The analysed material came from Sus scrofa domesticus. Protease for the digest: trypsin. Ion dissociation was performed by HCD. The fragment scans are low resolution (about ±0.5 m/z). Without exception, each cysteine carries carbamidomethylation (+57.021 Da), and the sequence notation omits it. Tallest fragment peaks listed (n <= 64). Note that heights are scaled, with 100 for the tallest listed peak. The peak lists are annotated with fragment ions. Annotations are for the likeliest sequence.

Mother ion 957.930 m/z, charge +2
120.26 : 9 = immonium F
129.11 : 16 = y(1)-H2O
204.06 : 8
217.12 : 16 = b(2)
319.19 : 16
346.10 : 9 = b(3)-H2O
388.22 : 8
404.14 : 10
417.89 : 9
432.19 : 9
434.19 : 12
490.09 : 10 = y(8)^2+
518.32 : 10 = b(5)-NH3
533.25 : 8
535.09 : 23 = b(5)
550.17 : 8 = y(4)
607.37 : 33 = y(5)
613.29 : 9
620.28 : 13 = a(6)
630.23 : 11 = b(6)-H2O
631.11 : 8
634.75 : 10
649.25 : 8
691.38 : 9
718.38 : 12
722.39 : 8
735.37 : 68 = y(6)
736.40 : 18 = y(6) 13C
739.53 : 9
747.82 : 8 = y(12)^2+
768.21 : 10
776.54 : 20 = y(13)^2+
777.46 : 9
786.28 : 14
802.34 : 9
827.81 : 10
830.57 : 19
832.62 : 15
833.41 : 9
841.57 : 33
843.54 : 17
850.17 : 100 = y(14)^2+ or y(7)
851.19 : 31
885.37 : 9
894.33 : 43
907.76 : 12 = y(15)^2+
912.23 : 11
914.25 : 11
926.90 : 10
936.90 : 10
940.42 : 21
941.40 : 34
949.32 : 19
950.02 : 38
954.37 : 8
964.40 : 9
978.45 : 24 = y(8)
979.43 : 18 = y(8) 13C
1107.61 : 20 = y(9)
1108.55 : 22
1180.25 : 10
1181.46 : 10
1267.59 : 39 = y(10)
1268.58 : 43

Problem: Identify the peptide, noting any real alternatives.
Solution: {"TDFGNICEKDQGSCRK": "very strong, 99%"}

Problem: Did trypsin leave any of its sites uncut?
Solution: After K9 and R15; 2 in total.

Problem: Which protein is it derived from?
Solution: Beta-defensin (A0A8D1DJ68), residues 31 to 46; it is shared, with other genes numbering 1.

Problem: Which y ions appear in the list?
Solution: y4, y5, y6, y8, y9, y10, y12, y13 and y15.

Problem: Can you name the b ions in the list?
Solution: b2 and b5.